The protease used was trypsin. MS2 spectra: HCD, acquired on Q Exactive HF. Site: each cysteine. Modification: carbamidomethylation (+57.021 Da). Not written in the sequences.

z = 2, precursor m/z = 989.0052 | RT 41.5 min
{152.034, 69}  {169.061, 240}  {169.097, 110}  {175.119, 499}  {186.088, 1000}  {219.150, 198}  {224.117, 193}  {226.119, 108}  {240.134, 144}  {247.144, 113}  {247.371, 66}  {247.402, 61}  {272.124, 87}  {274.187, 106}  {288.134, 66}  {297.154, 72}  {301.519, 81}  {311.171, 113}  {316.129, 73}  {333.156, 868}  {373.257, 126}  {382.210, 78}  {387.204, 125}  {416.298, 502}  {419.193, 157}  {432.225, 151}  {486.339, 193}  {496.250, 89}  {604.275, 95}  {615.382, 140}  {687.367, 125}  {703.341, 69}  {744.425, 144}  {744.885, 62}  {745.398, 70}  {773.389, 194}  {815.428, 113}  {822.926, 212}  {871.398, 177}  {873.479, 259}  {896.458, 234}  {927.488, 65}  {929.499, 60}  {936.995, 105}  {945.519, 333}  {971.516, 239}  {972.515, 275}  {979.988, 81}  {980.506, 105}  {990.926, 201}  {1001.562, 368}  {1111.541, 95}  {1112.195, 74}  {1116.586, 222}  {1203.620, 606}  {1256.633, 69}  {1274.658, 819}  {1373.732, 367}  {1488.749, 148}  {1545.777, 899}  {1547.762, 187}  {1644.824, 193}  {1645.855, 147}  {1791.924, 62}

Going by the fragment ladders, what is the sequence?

The precursor sits at m/z 989.0052 with charge 2+, so the neutral mass is 1975.996 Da.

The y ions, taken from the C-terminus, build up from water plus a proton (19.018):
y1 175.119: +156.101 = R
y2 274.187: +99.068 = V
y3 373.257: +99.070 = V
y4 486.339: +113.082 = L/I
y5 615.382: +129.043 = E
y6 744.425: +129.043 = E
y8 1001.562: +257.137 = possibly E + K, or R + T
y9 1116.586: +115.024 = D
y10 1203.620: +87.034 = S
y11 1274.658: +71.038 = A
y12 1373.732: +99.074 = V
y13 1488.749: +115.017 = D
y14 1545.777: +57.028 = G
y16 1791.924: +246.147 = possibly F + V
How far from the last y ion to MH+? 185.08 = possibly A + N, or G + Q

b series | from N-terminus | start H+ (1.007):
b2 186.088: +185.081 = possibly A + N, or G + Q
b3 333.156: +147.068 = F
b4 432.225: +99.069 = V
b6 604.275: +172.050 = possibly D + G
b7 703.341: +99.066 = V

Sequence with mass gaps: <185.081>FVGDVASD<257.137>EELVVR. Leu and Ile weigh the same, so both are written L.

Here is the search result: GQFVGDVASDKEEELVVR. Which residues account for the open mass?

The gap of 185.081 is GQ, calculated 185.080.
The gap of 257.137 is KE, calculated 257.138.
Peptide mass: 1975.985 Da (calculated).

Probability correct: 99%
Peak identities: b2-NH3 = 169.061; y1 = 175.119; b2 = 186.088; int FV-CO = 219.150; int FV = 247.144; int VGD = 272.124; y2 = 274.187; b3-NH3 = 316.129; b3 = 333.156; y3 = 373.257; int FVGD = 419.193; b4 = 432.225; y4 = 486.339; b6 = 604.275; y5 = 615.382; y12^2+ = 687.367; b7 = 703.341; y6 = 744.425; y13^2+ = 744.885; y14^2+ = 773.389; y15^2+ = 822.926; y16^2+ = 896.458; p-H2O^2+ = 979.988; y8 = 1001.562; y9 = 1116.586; y10 = 1203.620; y11 = 1274.658; y12 = 1373.732; y13 = 1488.749; y14 = 1545.777; y16 = 1791.924